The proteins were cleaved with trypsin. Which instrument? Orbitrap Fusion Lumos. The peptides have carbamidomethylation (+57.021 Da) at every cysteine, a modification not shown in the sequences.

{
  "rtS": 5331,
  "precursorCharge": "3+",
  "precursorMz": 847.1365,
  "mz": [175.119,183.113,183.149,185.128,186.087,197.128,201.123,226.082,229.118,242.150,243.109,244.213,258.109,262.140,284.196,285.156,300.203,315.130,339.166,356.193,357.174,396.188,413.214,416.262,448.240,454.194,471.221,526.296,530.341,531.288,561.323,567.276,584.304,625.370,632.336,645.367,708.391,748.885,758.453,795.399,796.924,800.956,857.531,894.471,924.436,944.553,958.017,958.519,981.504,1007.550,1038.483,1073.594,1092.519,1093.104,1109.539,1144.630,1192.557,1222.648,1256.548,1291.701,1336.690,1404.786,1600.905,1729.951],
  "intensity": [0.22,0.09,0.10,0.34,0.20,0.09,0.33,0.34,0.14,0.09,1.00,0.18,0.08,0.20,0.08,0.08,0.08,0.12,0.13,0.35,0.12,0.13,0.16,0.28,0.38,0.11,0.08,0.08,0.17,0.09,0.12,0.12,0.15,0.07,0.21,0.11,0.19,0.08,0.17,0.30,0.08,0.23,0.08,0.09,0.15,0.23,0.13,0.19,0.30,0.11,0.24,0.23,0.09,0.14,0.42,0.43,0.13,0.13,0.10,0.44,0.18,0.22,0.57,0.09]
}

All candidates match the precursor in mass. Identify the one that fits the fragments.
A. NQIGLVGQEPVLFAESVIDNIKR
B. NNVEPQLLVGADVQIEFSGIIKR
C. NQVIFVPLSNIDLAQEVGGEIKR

A

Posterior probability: 99%
Marked peaks: 243.11 -> b2, 1600.91 -> y14, 1291.70 -> y11, 1144.63 -> y10, 356.19 -> b3, 226.08 -> b2-NH3, 944.55 -> y8, 1073.59 -> y9, 800.96 -> y14 2+, 1404.79 -> y12, 175.12 -> y1, 186.09 -> int(GQ), 958.52 -> y17 2+ isotope, 758.45 -> y6, 530.34 -> y4, 413.21 -> b4, 958.02 -> y17 2+, 396.19 -> b4-NH3, 339.17 -> b3-NH3, 315.13 -> int(GQE), 1007.55 -> y18 2+, 645.37 -> y5, 197.13 -> int(PV), 1729.95 -> y15, 242.15 -> int(QI), 526.30 -> b5, 284.20 -> int(IGL), 285.16 -> int(VGQ), 258.11 -> int(QE), 625.37 -> b6
Looks chimeric with: DLQNLQSWFISVDK/2 at m/z 846.94, with 229.12 -> b2, 262.14 -> y2, 357.17 -> b3, 448.24 -> y4, 471.22 -> b4, 561.32 -> y5, 584.30 -> b5, 708.39 -> y6, 894.47 -> y7, 981.50 -> y8, 1222.65 -> y10, 1336.69 -> y11